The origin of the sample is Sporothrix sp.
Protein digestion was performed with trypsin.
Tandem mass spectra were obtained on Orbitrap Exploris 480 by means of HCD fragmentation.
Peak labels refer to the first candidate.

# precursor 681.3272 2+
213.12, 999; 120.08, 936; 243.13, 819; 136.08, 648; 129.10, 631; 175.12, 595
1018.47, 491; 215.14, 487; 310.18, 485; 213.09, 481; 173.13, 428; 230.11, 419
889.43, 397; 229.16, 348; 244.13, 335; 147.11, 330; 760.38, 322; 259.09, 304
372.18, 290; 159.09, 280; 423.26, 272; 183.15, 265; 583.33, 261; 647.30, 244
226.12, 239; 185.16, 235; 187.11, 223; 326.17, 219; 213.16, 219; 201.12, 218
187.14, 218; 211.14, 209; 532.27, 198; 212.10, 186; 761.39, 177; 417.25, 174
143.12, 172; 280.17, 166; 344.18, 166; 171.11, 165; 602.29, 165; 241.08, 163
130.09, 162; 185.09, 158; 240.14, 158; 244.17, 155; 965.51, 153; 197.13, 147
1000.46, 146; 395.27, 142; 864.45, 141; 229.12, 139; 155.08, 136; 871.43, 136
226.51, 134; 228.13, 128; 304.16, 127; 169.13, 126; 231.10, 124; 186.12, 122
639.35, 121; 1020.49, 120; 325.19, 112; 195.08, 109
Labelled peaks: 175.12: y1 +R, 304.16: y2 +E, 417.25: y3 +I, 532.27: y4 +D, 647.30: y5 +D, 760.38: y6 +L, 889.43: y7 +E, 1018.47: y8 +E, 231.10: b2 +[Acetyl]-ST, 344.18: b3 +L, 372.18: y6-NH3++, 1000.46: y8-H2O, 213.09: b2-H2O, 326.17: b3-H2O
Rank 1: [Acetyl]-STLEELDDIER (99%)
Modifications: acetylation on the N-terminus | Mass error: +3.0 ppm | Explained intensity: 23% | Backbone bonds with an ion: 9 of 10 | Neutral mass: 1360.640 Da | Order not fixed by the main ion series: S1-T2